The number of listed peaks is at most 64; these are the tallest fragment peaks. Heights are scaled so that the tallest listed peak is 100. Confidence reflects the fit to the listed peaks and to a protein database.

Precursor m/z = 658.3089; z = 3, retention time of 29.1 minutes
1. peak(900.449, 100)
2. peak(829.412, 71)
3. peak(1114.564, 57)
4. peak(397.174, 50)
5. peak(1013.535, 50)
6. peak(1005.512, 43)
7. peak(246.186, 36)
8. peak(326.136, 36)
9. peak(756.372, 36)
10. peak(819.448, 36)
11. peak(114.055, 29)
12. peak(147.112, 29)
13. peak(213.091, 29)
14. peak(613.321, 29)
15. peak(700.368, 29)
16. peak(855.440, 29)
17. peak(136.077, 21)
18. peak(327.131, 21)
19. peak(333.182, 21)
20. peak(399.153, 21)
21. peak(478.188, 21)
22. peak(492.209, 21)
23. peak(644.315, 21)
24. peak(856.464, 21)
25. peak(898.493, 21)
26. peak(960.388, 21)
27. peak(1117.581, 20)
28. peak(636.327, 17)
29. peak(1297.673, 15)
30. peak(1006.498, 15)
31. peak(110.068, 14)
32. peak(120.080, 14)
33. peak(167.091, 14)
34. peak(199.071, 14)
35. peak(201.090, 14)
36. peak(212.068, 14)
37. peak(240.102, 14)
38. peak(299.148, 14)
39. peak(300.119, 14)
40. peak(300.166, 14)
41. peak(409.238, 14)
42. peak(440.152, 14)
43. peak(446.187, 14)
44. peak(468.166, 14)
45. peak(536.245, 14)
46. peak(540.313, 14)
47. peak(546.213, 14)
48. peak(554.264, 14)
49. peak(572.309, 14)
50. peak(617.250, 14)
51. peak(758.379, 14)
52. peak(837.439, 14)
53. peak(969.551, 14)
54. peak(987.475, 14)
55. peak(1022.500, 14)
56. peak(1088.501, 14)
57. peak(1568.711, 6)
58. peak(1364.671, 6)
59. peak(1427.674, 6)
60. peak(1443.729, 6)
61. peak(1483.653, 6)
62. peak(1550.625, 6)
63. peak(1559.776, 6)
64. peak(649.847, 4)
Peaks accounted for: 114.06 is b1 | 136.08 is imm. Y | 147.11 is y1 | 246.19 is y2 | 326.14 is b3-H2O | 397.17 is b4-H2O | 409.24 is y3 | 492.21 is int. AEQY | 554.26 is int. QYYV | 572.31 is y4 | 700.37 is y5 | 829.41 is y6 | 900.45 is y7 | 960.39 is b9 | 1013.54 is y8 | 1114.56 is y9 | 1443.73 is y12
Assignment: (+42.01)-AETADNSQTLAEQYYVK, confident
Modified residues: acetylation on the N-terminus
Theoretical neutral mass: 1971.9062 Da
Cleavages seen: 11 of 16
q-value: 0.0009
Protein: Cytochrome c oxidase subunit 6b-1-like (LOC101506367, A0A1S2XM46)
Position in protein: 2-18
Protein's organism: Cicer arietinum

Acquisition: The analysed material came from Cicer arietinum. Experimental condition: material: seed; extract: TiO2 phosphopeptide enrichment. Digestion was done with trypsin. Data acquired on TripleTOF 6600.